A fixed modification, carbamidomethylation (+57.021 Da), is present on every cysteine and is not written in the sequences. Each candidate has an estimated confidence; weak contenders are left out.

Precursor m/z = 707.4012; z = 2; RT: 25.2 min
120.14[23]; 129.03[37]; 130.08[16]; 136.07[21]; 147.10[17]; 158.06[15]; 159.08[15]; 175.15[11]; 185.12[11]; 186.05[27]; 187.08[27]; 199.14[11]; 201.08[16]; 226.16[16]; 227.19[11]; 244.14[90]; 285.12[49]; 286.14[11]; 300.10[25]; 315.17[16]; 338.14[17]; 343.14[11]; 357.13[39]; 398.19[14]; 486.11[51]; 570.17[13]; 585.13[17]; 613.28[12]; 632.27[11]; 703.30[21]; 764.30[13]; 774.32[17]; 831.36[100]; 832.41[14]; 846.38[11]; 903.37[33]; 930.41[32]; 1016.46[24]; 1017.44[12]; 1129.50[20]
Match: NAVILGTIDEIQK (0.99)
Mods: none
Chemical formula: C62H108N16O21
Theoretical neutral mass: 1412.7875 Da
Matched intensity: 28%
Cleavages seen: 7 of 12
Matched peaks: y(1)-H2O = 129.03; y(1) = 147.10; a(2) = 158.06; b(2) = 186.05; b(3) = 285.12; b(4) = 398.19; y(5) = 632.27; y(7) = 846.38; y(8) = 903.37; y(9) = 1016.46; y(9) iso1 = 1017.44; y(10) = 1129.50

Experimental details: Species in the dataset: Drosophila melanogaster and Homo sapiens. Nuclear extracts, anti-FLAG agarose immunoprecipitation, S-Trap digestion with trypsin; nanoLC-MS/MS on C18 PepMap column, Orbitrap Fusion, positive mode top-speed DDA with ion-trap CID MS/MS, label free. The proteins had been digested by trypsin. Measured on Orbitrap Fusion. The fragment scans are low resolution (about ±0.5 m/z).